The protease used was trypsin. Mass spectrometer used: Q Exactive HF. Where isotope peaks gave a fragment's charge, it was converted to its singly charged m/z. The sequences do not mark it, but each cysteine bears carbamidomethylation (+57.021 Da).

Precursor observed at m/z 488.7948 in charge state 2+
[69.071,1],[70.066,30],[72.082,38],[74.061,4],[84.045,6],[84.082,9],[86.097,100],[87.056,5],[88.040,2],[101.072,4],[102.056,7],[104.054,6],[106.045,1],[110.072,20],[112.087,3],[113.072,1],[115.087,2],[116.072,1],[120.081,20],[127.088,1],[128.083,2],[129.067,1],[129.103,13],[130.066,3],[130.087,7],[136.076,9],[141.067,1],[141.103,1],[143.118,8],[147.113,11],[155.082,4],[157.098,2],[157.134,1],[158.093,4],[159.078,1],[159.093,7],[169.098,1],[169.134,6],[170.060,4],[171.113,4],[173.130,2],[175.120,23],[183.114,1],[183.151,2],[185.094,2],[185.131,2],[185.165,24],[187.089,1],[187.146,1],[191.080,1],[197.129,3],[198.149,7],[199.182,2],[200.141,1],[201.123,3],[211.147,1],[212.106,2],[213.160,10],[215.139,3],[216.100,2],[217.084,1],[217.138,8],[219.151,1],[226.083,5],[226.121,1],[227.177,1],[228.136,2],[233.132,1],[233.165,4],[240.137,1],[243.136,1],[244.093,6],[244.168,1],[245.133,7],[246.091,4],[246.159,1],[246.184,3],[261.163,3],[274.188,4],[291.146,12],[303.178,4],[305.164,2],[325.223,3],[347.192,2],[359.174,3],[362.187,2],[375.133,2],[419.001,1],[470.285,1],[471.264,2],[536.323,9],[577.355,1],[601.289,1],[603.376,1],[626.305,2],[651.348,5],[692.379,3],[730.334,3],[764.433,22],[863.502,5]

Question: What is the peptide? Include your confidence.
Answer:
1. IVLDTLFR 98%

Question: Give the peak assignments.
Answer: 72.082 (imm V), 74.061 (imm T), 86.097 (imm L/I), 88.040 (imm D), 112.087 (imm R-NH3), 120.081 (imm F), 158.093 (y1-NH3), 175.120 (y1), 185.165 (a2), 187.146 (int TL-CO), 197.129 (int TL-H2O), 213.160 (b2), 215.139 (int TL), 217.084 (int DT), 233.165 (int LF-CO), 261.163 (int LF), 305.164 (y2-NH3), 536.323 (y4), 651.348 (y5), 764.433 (y6), 863.502 (y7)

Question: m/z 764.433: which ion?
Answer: The peak at m/z 764.433 is assigned to y6, which represents the last 6 residues (LDTLFR), charge 1+.

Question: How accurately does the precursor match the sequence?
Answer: The m/z should be 488.7949 in theory, so the error is -0.3 ppm.